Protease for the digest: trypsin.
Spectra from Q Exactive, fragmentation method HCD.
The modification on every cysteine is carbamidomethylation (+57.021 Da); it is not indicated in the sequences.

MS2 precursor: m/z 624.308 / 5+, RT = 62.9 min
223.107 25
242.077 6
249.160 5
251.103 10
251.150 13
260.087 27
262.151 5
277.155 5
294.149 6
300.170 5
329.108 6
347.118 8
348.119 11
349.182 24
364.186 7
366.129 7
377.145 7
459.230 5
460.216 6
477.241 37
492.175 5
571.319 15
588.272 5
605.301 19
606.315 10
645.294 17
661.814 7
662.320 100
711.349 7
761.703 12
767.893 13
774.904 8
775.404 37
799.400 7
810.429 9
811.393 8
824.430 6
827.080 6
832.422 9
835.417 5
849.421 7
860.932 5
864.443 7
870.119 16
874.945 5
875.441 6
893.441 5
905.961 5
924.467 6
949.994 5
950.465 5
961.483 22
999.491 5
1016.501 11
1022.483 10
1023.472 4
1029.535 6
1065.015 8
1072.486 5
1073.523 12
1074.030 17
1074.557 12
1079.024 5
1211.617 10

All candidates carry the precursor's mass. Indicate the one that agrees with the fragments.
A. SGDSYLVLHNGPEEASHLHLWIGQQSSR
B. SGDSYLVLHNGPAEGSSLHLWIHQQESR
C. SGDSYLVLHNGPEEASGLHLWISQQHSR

A, SGDSYLVLHNGPEEASHLHLWIGQQSSR. Tally of matched b and y ions: 25 for A, 11 for B and 14 for C.

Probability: 99%
Annotated peaks: 223.107: internal SY-28, 242.077: b3-18, 249.160: internal YL-28, 251.103: internal SY, 251.150: internal LH, 260.087: b3, 262.151: y2, 277.155: internal YL, 294.149: y5-18(2+), 300.170: internal LW, 329.108: b4-18, 347.118: b4, 348.119: internal DSY-18, 349.182: y3, 364.186: internal SYL, 366.129: internal DSY, 459.230: y4-18, 460.216: y4-17, 477.241: y4, 492.175: b5-18, 588.272: y5-17, 605.301: y5, 606.315: y10(2+), 645.294: y6-17, 662.320: y6, 761.703: y20(3+), 774.904: y13(2+), 775.404: y7, 799.400: y21(3+), 810.429: y14(2+), 832.422: y22(3+), 835.417: b8, 870.119: y23(3+), 874.945: y15(2+), 875.441: y15(2+) isotope, 924.467: y24(3+), 961.483: y8, 1016.501: y18(2+), 1022.483: b19(2+), 1065.015: y19-17(2+), 1073.523: y19(2+), 1074.030: y19(2+) isotope, 1074.557: y9, 1079.024: b20(2+), 1211.617: y10